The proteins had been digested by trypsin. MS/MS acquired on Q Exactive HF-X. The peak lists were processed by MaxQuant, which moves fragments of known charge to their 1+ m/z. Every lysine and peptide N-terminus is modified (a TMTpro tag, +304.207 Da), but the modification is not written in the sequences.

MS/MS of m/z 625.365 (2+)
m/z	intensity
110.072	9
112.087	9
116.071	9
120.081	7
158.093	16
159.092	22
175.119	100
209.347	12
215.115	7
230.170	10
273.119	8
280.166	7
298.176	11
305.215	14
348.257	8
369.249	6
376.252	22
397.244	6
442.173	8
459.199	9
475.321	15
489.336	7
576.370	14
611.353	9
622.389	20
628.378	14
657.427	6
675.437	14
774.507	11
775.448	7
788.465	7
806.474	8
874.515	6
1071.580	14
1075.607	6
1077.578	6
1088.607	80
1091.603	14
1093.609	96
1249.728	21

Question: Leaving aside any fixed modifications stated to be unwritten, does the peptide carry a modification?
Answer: No, nothing to report.

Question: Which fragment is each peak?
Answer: y1 at 175.119, b1 at 376.252, b2 at 489.336, b3 at 576.370, b4 at 675.437, b5 at 774.507, b7 at 1075.607, y1-NH3 at 158.093, y2-NH3 at 273.119, y3-NH3 at 459.199, b4-H2O at 657.427, a1 at 348.257, p at 1249.728, immonium R-NH3 at 112.087, immonium W at 159.092, cleaved tag at 305.215

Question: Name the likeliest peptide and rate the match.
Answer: {"ALSVVWDR": "very high"}

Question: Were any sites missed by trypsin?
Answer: No missed cleavages.

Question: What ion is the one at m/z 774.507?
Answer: m/z 774.507 is assigned as b5, that is, the first 5 residues (ALSVV), charge 1+.

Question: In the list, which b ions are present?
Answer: b1, b2, b3, b4, b5 and b7.